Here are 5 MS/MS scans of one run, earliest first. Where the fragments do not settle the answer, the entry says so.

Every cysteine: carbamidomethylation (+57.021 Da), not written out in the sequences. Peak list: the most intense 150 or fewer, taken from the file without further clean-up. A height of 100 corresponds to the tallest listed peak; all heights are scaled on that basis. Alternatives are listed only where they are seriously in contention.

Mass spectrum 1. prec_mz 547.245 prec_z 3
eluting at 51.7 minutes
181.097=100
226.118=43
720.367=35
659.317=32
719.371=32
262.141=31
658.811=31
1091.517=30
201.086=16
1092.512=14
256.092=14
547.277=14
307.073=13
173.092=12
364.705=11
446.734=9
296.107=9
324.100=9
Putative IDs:
* YCPQSGHYNTGLDK | 60%
Fragment ions: [(262.141, "y2 +DK"), (1091.517, "y10"), (658.811, "y12++ +PQ"), (324.100, "b2 +YC"), (296.107, "a2"), (659.317, "y12++ 13C"), (1092.512, "y10 13C")]

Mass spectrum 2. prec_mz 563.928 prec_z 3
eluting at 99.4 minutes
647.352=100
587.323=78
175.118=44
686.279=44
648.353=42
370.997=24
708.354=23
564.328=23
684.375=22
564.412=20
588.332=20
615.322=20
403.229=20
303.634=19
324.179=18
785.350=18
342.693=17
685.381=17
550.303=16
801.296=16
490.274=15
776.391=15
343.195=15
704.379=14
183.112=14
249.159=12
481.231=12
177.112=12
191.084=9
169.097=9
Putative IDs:
* MAQEHGM[Oxidation]IEPFVER | 60%
* M[Oxidation]AQEHGMIEPFVER | 25%
Taxon: Pseudomonas aeruginosa
Fragment ions (first sequence): [(175.118, "y1 +R"), (403.229, "y3 +VE"), (550.303, "y4 +F"), (647.352, "y5 +P"), (324.179, "y5++"), (776.391, "y6 +E"), (801.296, "b7"), (648.353, "y5 13C")]

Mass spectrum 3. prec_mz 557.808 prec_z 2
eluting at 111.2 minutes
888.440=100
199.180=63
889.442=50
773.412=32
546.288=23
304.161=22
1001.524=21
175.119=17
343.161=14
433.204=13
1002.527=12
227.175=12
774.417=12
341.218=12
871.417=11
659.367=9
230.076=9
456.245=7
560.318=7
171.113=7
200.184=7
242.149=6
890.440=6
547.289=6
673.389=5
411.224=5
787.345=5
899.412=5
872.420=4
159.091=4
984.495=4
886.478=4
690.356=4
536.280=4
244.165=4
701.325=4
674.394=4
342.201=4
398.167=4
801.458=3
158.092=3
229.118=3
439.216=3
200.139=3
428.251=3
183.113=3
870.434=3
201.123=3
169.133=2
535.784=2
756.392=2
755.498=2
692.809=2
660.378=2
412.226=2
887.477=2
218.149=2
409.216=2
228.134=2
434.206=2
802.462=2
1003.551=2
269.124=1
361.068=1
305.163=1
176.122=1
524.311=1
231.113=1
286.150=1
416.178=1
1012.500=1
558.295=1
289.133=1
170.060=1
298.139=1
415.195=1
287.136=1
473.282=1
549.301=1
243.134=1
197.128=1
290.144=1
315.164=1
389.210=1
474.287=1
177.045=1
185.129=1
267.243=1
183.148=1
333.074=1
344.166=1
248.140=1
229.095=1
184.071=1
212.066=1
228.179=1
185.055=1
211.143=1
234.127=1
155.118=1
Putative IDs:
* IIDNLLEER | 99%
Calculated monoisotopic mass: 1113.6030 Da; Matched intensity: 80%; Bonds covered: 8 of 8; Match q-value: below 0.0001; Taxon: Pseudomonas aeruginosa
Fragment ions: [(175.119, "y1 +R"), (304.161, "y2 +E"), (433.204, "y3 +E"), (546.288, "y4 +L"), (659.367, "y5 +L"), (773.412, "y6 +N"), (888.440, "y7 +D"), (1001.524, "y8 +I"), (227.175, "b2 +II"), (342.201, "b3 +D"), (456.245, "b4 +N"), (158.092, "y1-NH3"), (286.150, "y2-H2O"), (287.136, "y2-NH3"), (415.195, "y3-H2O"), (416.178, "y3-NH3"), (756.392, "y6-NH3"), (870.434, "y7-H2O"), (871.417, "y7-NH3"), (984.495, "y8-NH3"), (439.216, "b4-NH3"), (199.180, "a2"), (428.251, "a4"), (200.139, "internal-NL-CO"), (201.123, "internal-ID-CO"), (228.134, "internal-NL"), (229.118, "internal-ID"), (230.076, "internal-DN"), (243.134, "internal-LE"), (341.218, "internal-NLL"), (343.161, "internal-IDN"), (176.122, "y1 13C"), (200.184, "a2 13C"), (228.179, "b2 13C"), (305.163, "y2 13C"), (344.166, "internal-IDN 13C"), (434.206, "y3 13C"), (547.289, "y4 13C"), (774.417, "y6 13C"), (872.420, "y7-NH3 13C"), (889.442, "y7 13C"), (890.440, "y7 13C2"), (1002.527, "y8 13C")]
Probably co-isolated: GLAAQLSAVAGR (2+), giving b2 171.113, b3 242.149, y5 473.282, y6 560.318, y8 801.458

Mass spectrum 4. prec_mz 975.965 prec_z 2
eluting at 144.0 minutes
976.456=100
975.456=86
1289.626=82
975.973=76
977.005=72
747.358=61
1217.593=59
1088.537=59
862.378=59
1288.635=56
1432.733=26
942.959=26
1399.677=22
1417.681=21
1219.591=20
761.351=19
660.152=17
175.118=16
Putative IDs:
* LGNSYQAELLDAAAQACR | 90%
Calculated monoisotopic mass: 1949.9265 Da; Matched intensity: 49%; Bonds covered: 7 of 17; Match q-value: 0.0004; Taxon: Pseudomonas aeruginosa
Fragment ions: [(175.118, "y1 +R"), (747.358, "y7"), (862.378, "y8 +D"), (1088.537, "y10 +LL"), (1217.593, "y11 +E"), (1288.635, "y12 +A"), (1417.681, "b14"), (1399.677, "b14-H2O"), (975.973, "precursor++")]

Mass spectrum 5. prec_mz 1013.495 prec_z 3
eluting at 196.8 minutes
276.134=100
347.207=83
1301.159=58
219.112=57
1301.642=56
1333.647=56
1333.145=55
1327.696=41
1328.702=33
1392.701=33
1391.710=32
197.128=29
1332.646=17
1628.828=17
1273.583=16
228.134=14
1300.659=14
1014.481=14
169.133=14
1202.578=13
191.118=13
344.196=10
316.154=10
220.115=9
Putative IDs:
* FAGVPVFNGLTDEYHPTQM[Oxidation]LADVLTMR | 45%
* FAGVPVFNGLTDEYHPTQMLADVLTM[Oxidation]R | 15%
Fragment ions (first sequence): [(1391.710, "y12"), (1332.646, "y23++"), (219.112, "b2 +FA"), (276.134, "b3 +G"), (1327.696, "y12-CH4SO"), (191.118, "a2"), (228.134, "internal-AGV"), (344.196, "internal-PVF"), (220.115, "b2 13C"), (1328.702, "y12-CH4SO 13C")]

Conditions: Taxon: Pseudomonas aeruginosa PAO1. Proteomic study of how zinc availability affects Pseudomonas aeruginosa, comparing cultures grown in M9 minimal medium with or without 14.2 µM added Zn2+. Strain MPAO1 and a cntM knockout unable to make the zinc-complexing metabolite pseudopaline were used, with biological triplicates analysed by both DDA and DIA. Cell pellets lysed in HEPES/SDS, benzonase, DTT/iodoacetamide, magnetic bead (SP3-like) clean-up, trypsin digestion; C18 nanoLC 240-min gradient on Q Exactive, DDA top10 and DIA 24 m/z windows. Sample conditions: material: cells; medium: M9 minimal medium; time: 16 h (mid-log phase). The digestion used trypsin. The spectra were recorded on Q Exactive.